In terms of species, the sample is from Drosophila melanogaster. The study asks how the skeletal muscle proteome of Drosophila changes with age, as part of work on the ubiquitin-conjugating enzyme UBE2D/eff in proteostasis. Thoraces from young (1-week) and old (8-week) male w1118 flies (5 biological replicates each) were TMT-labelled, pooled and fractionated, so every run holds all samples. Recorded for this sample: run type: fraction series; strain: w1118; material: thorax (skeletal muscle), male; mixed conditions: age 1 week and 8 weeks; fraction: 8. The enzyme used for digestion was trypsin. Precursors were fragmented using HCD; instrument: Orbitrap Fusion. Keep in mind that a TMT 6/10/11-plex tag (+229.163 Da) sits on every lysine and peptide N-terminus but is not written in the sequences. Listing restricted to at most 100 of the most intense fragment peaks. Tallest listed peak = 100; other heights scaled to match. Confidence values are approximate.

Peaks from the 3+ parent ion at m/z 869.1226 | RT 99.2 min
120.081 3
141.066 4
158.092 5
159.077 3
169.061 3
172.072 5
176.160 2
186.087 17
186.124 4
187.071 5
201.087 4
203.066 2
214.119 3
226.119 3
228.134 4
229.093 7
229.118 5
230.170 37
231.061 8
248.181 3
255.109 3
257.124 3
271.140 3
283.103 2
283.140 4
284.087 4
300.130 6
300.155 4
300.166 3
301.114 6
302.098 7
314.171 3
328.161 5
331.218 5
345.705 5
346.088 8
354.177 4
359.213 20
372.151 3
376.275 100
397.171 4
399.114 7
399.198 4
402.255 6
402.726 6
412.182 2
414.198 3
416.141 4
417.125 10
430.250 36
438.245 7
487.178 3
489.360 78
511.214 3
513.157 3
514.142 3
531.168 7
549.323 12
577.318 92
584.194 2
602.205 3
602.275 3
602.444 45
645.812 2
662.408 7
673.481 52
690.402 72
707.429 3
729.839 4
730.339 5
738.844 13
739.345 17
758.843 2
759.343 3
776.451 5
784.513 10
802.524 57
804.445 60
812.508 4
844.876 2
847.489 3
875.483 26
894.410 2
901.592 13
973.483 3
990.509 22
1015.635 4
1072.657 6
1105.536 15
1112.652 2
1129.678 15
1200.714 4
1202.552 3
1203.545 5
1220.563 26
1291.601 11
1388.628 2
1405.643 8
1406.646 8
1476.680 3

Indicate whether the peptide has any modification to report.
Modifications to report: none.

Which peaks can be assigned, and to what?
376.275 [y1 +K] | 489.360 [y2 +I] | 602.444 [y3 +L] | 673.481 [y4 +A] | 802.524 [y5 +E] | 901.592 [y6 +V] | 1015.635 [y7 +N] | 1072.657 [y8 +G] | 1129.678 [y9 +G] | 1200.714 [y10 +A] | 359.213 [b1 +E] | 430.250 [b2 +A] | 577.318 [b3 +F] | 690.402 [b4 +L] | 804.445 [b5 +N] | 875.483 [b6 +A] | 990.509 [b7 +D] | 1105.536 [b8 +D] | 1220.563 [b9 +D] | 1291.601 [b10 +A] | 1405.643 [b11 +N] | 1476.680 [b12 +A] | 784.513 [y5-H2O] | 1112.652 [y9-NH3] | 973.483 [b7-NH3] | 1202.552 [b9-H2O] | 1203.545 [b9-NH3] | 1388.628 [b11-NH3] | 331.218 [a1] | 402.255 [a2] | 549.323 [a3] | 662.408 [a4] | 776.451 [a5] | 847.489 [a6] | 158.092 [int NA-CO] | 159.077 [int AD-CO] | 172.072 [int GN] | 186.087 [int NA] | 186.124 [int NV-CO] | 187.071 [int AD] | 201.087 [int EA] | 203.066 [int DD-CO] | 214.119 [int NV] | 228.134 [int LN] | 229.093 [int GGN] | 229.118 [int VE] | 231.061 [int DD] | 257.124 [int ANA] | 271.140 [int GNV] | 300.130 [int NAGG] | 300.155 [int VEA] | 301.114 [int NAD] | 302.098 [int ADD] | 314.171 [int EAL] | 328.161 [int GGNV] | 346.088 [int DDD] | 372.151 [int DANA] | 414.198 [int LNAD] | 416.141 [int NADD] | 417.125 [int ADDD] | 120.081 [immonium F] | 230.170 [cleaved tag] | 1406.646 [b11 isotope]

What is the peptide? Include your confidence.
1. EAFLNADDDANAGGNVEALIK: almost certain, 99%

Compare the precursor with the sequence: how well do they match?
The m/z calculates to 869.1218, so the error is +0.9 ppm.